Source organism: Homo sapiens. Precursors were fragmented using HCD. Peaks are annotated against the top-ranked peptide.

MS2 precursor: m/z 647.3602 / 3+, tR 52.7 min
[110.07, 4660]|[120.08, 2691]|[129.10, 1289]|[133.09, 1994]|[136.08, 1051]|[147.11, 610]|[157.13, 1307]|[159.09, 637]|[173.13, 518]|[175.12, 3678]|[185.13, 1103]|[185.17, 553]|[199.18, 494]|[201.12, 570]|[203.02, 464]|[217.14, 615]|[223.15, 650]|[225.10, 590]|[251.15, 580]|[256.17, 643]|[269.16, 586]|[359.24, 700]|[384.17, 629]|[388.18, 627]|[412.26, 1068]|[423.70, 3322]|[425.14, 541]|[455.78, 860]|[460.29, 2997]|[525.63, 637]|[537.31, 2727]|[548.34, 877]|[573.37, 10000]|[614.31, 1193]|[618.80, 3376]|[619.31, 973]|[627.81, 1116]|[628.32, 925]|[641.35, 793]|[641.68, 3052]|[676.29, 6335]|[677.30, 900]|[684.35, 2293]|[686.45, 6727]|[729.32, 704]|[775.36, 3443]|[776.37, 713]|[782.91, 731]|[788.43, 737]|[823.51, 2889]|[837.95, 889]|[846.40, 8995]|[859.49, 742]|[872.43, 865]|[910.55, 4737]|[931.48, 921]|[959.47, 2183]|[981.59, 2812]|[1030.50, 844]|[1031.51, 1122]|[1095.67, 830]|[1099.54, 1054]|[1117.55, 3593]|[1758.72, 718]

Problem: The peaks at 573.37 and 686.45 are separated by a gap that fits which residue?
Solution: Subtraction gives 113.08, which matches the residue mass of leucine or isoleucine (L/I) (113.08).

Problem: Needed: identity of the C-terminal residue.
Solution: Arginine, i.e. R.

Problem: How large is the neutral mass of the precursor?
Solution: The value is 1939.059 Da, the product of (m/z − 1.00728) and 3.

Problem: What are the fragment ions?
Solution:
imm(H) 110.07
internal AL-CO 157.13
y1 175.12
internal AL 185.13
internal HI-CO 223.15
internal SH 225.10
internal HI 251.15
internal ALA 256.17
y3 359.24
b7 2+ 388.18
y7 2+ 412.26
b8 2+ 423.70
y8 2+ 455.78
y4 460.29
y5 573.37
b12-H2O 2+ 618.80
b12 2+ 627.81
precursor-H2O 3+ 641.35
precursor-NH3 3+ 641.68
b6 676.29
b13 2+ 684.35
y6 686.45
b7 775.36
b15-NH3 2+ 782.91
y7 823.51
b8 846.40
y8 910.55
a9 931.48
b9 959.47
y9 981.59
b10 1030.50
b11-H2O 1099.54
b11 1117.55

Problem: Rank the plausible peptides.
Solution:
#1 RETSSDVALASHILTALR (near certain, 99%)

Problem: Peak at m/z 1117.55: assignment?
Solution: Peak at m/z 1117.55, assigned b11: the first 11 residues (RETSSDVALAS), charge 1+.

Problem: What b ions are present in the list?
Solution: b6, b7, b8, b9, b10, b11, b12 and b13.